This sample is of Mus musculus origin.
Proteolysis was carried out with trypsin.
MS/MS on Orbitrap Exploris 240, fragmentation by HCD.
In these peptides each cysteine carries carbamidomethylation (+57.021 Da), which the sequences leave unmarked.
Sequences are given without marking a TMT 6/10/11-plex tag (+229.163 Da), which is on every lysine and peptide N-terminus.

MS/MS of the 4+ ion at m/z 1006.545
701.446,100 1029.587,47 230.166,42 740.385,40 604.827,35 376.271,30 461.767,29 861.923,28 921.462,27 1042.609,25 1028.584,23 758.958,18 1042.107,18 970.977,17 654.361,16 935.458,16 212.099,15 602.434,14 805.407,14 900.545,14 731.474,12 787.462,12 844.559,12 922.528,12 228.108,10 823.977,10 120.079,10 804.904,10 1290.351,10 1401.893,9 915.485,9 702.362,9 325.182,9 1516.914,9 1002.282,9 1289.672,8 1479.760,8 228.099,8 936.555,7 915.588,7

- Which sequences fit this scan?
  YGKDATNVGDEGGFAPNILEN(deam)KEALELLK (0.99)

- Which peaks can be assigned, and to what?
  [(701.446, "y8^2+"), (230.166, "cleaved tag"), (740.385, "b10^2+"), (604.827, "b7^2+"), (376.271, "y1"), (461.767, "b4^2+"), (861.923, "b13^2+"), (1042.609, "y14^2+ 13C"), (758.958, "y9^2+"), (1042.107, "y14^2+"), (970.977, "b15^2+"), (654.361, "b8^2+"), (935.458, "b14^2+"), (212.099, "int. PN"), (602.434, "y3"), (805.407, "b11^2+ 13C"), (731.474, "y4"), (844.559, "y5"), (922.528, "b4"), (120.079, "immonium F"), (804.904, "b11^2+"), (1401.893, "y8"), (325.182, "int. PNI"), (1516.914, "y9"), (1002.282, "precursor-NH3^4+"), (1479.760, "b10"), (936.555, "y12^2+"), (915.588, "y6")]

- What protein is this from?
  Alpha-enolase (Eno1, P17182), residues 200 to 228.

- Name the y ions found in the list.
  y1, y3, y4, y5, y6, y8, y9, y12 and y14.

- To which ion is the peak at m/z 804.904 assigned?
  Ion b11^2+ is the peak at m/z 804.904: the first 11 residues (YGKDATNVGDE), charge 2+.